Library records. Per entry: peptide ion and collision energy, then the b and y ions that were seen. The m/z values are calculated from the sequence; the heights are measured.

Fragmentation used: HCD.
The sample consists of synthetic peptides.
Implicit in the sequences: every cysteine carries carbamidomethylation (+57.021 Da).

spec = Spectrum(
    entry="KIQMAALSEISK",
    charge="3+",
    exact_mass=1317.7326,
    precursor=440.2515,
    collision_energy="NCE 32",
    data={147.113: (70, "y1"), 234.145: (61, "y2"), 242.186: (11, "b2"), 251.146: (15, "b4^2"), 322.183: (13, "b6^2"), 347.229: (38, "y3"), 370.245: (48, "b3"), 476.271: (21, "y4"), 501.285: (32, "b4"), 563.304: (100, "y5"), 572.323: (31, "b5"), 643.360: (53, "b6"), 676.388: (29, "y6"), 747.425: (38, "y7"), 818.462: (8, "y8")}
)

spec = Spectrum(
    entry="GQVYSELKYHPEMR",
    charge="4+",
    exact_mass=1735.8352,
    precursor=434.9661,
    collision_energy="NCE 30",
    data={175.119: (20, "y1"), 186.087: (61, "b2"), 266.631: (67, "y4^2"), 306.159: (42, "y2"), 335.160: (7, "y5^2"), 358.524: (2, "y8^3"), 416.692: (16, "y6^2"), 430.548: (17, "y10^3"), 435.202: (29, "y3"), 480.740: (26, "y7^2"), 484.903: (40, "y11^3"), 517.926: (3, "y12^3"), 532.255: (92, "y4"), 537.282: (36, "y8^2"), 601.803: (15, "y9^2"), 645.319: (100, "y10^2"), 669.314: (44, "y5"), 726.851: (34, "y11^2"), 832.377: (47, "y6"), 960.472: (13, "y7"), 1073.556: (2, "y8")}
)

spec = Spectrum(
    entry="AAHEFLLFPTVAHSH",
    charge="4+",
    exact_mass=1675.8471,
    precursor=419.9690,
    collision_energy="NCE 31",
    data={156.077: (31, "y1"), 190.587: (1, "y3^2"), 226.106: (3, "y4^2"), 243.109: (21, "y2"), 250.129: (12, "y7^3"), 275.640: (3, "y5^2"), 280.140: (12, "b3"), 299.152: (3, "y8^3"), 326.164: (6, "y6^2"), 335.171: (1, "b6^2"), 374.690: (100, "y7^2"), 380.168: (15, "y3"), 409.183: (29, "b4"), 448.225: (13, "y8^2"), 451.205: (27, "y4"), 550.273: (29, "y5"), 556.251: (47, "b5"), 651.321: (41, "y6"), 669.336: (55, "b6"), 748.374: (17, "y7"), 782.420: (18, "b7"), 929.488: (1, "b8")}
)

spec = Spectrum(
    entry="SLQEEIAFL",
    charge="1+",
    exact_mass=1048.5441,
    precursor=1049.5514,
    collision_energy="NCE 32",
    data={201.123: (54, "b2"), 279.170: (23, "y2"), 329.182: (84, "b3"), 350.207: (3, "y3"), 458.225: (91, "b4"), 587.267: (100, "b5"), 700.351: (24, "b6"), 771.388: (13, "b7"), 918.457: (2, "b8")}
)

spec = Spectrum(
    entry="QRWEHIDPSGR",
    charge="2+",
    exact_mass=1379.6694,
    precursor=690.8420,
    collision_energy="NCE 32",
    data={175.119: (5, "y1"), 232.140: (1, "y2"), 285.167: (3, "b2"), 319.172: (1, "y3"), 369.178: (1, "b5^2"), 391.201: (1, "y7^2"), 416.225: (100, "y4"), 483.233: (2, "b7^2"), 531.252: (2, "y5"), 548.762: (1, "y9^2"), 575.275: (1, "b9^2"), 600.289: (5, "b4"), 644.336: (1, "y6"), 737.348: (2, "b5"), 781.395: (4, "y7"), 850.432: (2, "b6"), 910.438: (1, "y8"), 965.459: (64, "b7"), 1096.517: (3, "y9"), 1206.565: (1, "b10")}
)